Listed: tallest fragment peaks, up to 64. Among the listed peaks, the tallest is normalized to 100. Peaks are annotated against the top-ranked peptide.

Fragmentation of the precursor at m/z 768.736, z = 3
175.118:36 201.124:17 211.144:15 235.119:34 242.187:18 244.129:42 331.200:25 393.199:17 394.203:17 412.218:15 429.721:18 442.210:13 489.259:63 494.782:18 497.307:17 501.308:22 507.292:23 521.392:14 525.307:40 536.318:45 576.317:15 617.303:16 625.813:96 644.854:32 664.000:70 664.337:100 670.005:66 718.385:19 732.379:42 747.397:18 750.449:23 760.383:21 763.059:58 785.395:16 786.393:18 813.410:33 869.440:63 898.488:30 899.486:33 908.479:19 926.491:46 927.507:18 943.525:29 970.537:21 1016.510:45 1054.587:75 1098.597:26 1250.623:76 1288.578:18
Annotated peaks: 175.118: y(1) +R, 489.259: y(3) +WQ, 732.379: y(5) +KD, 869.440: y(6) +H, 1016.510: y(7) +F, 1250.623: y(9) +PH, 625.813: y(9)^2, 813.410: b(8), 926.491: b(9) +L, 1054.587: b(10) +K, 644.854: b(12)^2 +PH, 718.385: b(13)^2 +F, 908.479: b(16)^2 +HKD, 617.303: y(9)-NH3^2, 763.059: precursor-NH3^3, 235.119: PH internal, 242.187: LK internal, 244.129: KD internal
Likeliest peptide: APSRNGMVLKPHFHKDWQR
Confidence in the match: confident, 99%
PTMs: none
Chemical formula: C103H158N34O25S
Calculated mass: 2303.1858 Da
Explained intensity: 49%
Source protein: Large ribosomal subunit protein eL13 (RPL13, P26373)
Measured neutral mass: 2303.186 Da

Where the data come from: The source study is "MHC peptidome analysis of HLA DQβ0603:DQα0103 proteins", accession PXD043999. The sample was obtained from Homo sapiens. Experimental condition: material: EBV-transformed B cell line, HLA-DQ peptidome. Protease: none. Acquisition: HCD on Q Exactive.